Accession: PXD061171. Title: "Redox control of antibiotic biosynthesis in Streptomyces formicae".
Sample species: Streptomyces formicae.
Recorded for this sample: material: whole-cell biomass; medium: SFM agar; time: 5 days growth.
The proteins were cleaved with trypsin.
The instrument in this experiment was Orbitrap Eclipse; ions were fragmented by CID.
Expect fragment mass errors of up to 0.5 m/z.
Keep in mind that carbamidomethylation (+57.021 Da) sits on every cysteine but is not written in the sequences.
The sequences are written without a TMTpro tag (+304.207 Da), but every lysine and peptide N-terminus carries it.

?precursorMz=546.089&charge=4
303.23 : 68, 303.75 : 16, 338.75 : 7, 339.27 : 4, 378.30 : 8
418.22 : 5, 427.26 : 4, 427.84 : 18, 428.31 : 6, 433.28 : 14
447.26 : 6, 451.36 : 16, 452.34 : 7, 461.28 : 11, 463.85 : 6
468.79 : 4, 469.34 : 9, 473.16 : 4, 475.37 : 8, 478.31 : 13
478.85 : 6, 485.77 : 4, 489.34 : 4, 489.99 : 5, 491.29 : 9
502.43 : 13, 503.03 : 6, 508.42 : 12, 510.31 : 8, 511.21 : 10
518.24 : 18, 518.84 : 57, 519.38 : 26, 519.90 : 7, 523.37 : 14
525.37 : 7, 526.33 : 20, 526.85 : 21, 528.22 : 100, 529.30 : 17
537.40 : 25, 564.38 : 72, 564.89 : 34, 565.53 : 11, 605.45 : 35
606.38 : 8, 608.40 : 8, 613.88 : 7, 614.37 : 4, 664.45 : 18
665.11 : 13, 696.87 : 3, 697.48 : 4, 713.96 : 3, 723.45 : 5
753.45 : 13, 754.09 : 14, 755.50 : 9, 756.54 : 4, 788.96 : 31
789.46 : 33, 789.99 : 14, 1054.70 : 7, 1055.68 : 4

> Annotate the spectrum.
y1+ = 451.36, y2+ = 508.42, y3+ = 605.45, y3++ = 303.23, y4++ = 338.75, y5+ = 789.46, y8++ = 564.38, y9++ = 613.88, y10++ = 664.45, y11++ = 713.96, b3+ = 608.40, b4+ = 755.50, b7+ = 1054.70, b7++ = 528.22, b11++ = 753.45, b12++ = 788.96, y1-H2O+ = 433.28, b7-H2O++ = 518.84, b2-H2O+ or y2-NH3+ = 491.29, y3+ 13C = 606.38, b4+ 13C = 756.54, b7+ 13C = 1055.68

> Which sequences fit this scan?
GFVFVTVPQLLAPGK
How sure: 99%
Competing matches: n/a

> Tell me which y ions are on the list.
y1, y2, y3, y4, y5, y8, y9, y10 and y11.

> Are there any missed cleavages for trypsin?
Missed sites: 0.